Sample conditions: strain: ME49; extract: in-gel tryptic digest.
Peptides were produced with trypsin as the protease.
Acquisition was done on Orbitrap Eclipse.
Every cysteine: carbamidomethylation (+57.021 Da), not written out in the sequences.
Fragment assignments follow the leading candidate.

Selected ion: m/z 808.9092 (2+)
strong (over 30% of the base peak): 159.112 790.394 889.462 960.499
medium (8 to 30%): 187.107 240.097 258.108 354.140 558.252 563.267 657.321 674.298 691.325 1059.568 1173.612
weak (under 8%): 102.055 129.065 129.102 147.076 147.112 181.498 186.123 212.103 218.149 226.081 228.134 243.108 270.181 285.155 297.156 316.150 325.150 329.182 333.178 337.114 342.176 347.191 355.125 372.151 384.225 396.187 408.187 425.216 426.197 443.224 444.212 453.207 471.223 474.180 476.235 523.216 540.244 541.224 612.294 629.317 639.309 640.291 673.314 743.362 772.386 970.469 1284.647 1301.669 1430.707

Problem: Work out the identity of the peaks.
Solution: y9 (960.499), y7 (790.394), y8 (889.462), a2 (159.112), y11 (1173.612), y6 (691.325), y5 (563.267), y10 (1059.568), b2 (187.107), internal EQ-H2O (240.097), internal EQN-H2O (354.140), internal EQ (258.108), y6-NH3 (674.298), b6 (657.321), b5 (558.252), y2 (218.149), b5-NH3 (541.224), b3 (316.150), y3 (347.191), internal QN (243.108), y6-H2O (673.314), internal EQN (372.151), internal VQ (228.134), y4 (476.235), y13 (1430.707), b6-H2O (639.309), y12 (1301.669), b4 (444.212), b5-H2O (540.244), internal NVAV (384.225), internal VEQN (471.223), y3-H2O (329.182), y12-NH3 (1284.647), y1-H2O (129.102), internal NVA (285.155), internal VAV (270.181), imm. E (102.055), b4-H2O (426.197), internal QNV (342.176), internal QSEE (474.180), y7-H2O (772.386), b6-NH3 (640.291), y1 (147.112)

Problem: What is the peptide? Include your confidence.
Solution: SVEQNVAVVQSEEAK, firm

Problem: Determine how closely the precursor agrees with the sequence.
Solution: Error -0.9 ppm vs. calculated m/z 808.9099.

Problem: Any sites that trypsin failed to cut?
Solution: It has none.

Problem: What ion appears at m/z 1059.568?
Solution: The ion y10 gives the peak at m/z 1059.568; it corresponds to the last 10 residues (VAVVQSEEAK), charge 1+.

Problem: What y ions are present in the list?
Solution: y1, y2, y3, y4, y5, y6, y7, y8, y9, y10, y11, y12 and y13.